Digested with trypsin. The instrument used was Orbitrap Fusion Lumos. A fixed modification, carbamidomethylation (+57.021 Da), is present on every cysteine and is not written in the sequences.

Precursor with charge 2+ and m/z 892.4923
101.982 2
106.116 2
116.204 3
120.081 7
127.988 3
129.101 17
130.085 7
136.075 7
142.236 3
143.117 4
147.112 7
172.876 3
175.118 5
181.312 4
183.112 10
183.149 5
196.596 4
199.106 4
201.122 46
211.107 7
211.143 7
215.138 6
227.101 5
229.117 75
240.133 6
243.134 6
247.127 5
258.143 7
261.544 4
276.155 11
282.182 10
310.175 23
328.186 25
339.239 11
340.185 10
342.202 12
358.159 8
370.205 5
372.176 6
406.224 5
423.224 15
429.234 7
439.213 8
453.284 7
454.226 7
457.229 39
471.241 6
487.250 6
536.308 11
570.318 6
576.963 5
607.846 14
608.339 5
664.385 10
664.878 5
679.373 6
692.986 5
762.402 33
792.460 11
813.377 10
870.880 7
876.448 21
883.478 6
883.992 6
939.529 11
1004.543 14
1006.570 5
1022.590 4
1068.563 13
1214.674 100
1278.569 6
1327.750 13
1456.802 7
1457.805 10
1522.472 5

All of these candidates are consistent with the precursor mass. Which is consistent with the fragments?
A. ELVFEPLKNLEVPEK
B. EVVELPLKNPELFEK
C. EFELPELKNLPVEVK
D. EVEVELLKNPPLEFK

B

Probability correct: 99%
Peak assignments: F immonium at 120.08 | y1-H2O at 129.10 | y1-NH3 at 130.09 | y1 at 147.11 | internal LP-CO at 183.15 | internal PE-CO at 199.11 | a2 at 201.12 | b2-H2O at 211.11 | internal LP at 211.14 | internal EL-CO at 215.14 | internal PE at 227.10 | b2 at 229.12 | internal EL at 243.13 | y2-H2O at 258.14 | y2 at 276.16 | b3-H2O at 310.18 | b3 at 328.19 | internal PLK at 339.24 | internal ELP at 340.19 | internal VEL at 342.20 | y3 at 423.22 | a4 at 429.23 | b4-H2O at 439.21 | internal PLKN at 453.28 | internal NPEL at 454.23 | b4 at 457.23 | y4 at 536.31 | b5 at 570.32 | y10++ at 607.85 | y11++ at 664.39 | internal PLKNPE at 679.37 | y6 at 762.40 | y7 at 876.45 | parent-H2O++ at 883.48 | parent-NH3++ at 883.99 | y8 at 1004.54 | b9 at 1022.59 | y10 at 1214.67 | y11 at 1327.75 | y12 at 1456.80 | y12 isotope at 1457.81